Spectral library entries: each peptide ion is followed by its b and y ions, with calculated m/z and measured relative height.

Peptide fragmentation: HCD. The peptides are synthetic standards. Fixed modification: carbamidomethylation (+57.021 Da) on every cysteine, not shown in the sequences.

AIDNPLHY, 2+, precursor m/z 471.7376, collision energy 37
182.081 (3%) [y1]
185.128 (17%) [b2]
265.142 (2%) [y4++]
300.155 (4%) [b3]
319.140 (100%) [y2]
432.224 (6%) [y3]
436.219 (1%) [y7++]
529.277 (24%) [y4]
643.320 (6%) [y5]
758.347 (13%) [y6]
871.431 (1%) [y7]

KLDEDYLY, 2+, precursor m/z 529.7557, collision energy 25
182.081 (100%) [y1]
242.186 (1%) [b2]
295.165 (13%) [y2]
301.145 (1%) [b5++]
357.213 (2%) [b3]
382.677 (1%) [b6++]
439.219 (1%) [b7++]
458.229 (1%) [y3]
486.256 (2%) [b4]
601.283 (13%) [b5]
764.346 (57%) [b6]
877.430 (69%) [b7]

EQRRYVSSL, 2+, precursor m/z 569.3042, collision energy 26
132.102 (4%) [y1]
219.134 (9%) [y2]
285.659 (1%) [b4++]
306.166 (7%) [y3]
367.191 (3%) [b5++]
414.210 (1%) [b3]
416.725 (2%) [b6++]
440.754 (2%) [y7++]
460.241 (4%) [b7++]
503.757 (10%) [b8++]
504.783 (100%) [y8++]
568.298 (2%) [y5]
724.399 (2%) [y6]